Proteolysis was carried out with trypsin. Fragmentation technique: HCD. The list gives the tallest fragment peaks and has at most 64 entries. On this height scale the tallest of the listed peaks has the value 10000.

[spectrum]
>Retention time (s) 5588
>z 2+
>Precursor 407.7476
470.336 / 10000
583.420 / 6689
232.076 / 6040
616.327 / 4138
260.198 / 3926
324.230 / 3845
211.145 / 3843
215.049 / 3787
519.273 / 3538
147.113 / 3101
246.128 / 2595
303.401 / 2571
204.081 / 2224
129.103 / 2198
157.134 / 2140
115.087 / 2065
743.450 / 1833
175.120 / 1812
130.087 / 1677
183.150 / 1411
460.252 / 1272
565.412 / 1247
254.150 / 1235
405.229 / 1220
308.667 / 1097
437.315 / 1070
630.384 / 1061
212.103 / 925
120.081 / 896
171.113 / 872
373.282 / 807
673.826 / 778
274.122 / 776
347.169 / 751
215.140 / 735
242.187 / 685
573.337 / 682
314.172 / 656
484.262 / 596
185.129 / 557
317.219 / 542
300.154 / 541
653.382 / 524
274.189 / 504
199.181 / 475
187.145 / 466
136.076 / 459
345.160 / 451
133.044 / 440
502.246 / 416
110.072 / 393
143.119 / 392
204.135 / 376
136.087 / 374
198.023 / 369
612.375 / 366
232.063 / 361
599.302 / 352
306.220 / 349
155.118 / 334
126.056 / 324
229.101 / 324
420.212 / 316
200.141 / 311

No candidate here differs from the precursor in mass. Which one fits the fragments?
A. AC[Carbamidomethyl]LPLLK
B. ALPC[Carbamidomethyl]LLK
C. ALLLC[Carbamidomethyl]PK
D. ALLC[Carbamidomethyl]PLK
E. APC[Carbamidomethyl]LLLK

Answer: A (AC[Carbamidomethyl]LPLLK). b and y ions with a match: 8 for A, 5 for B, 3 for C, 4 for D and 4 for E.

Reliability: almost certain
Peak assignments:
y1	147.113
y2	260.198
y3	373.282
y4	470.336
y5	583.420
y6	743.450
b2	232.076
b3	345.160
y1-H2O	129.103
y1-NH3	130.087
y2-H2O	242.187
a2	204.081
int(LPL)	324.230
int(LPLL)	437.315
int(C[Carbamidomethyl]LPL)	484.262
Imm-C(cam)	133.044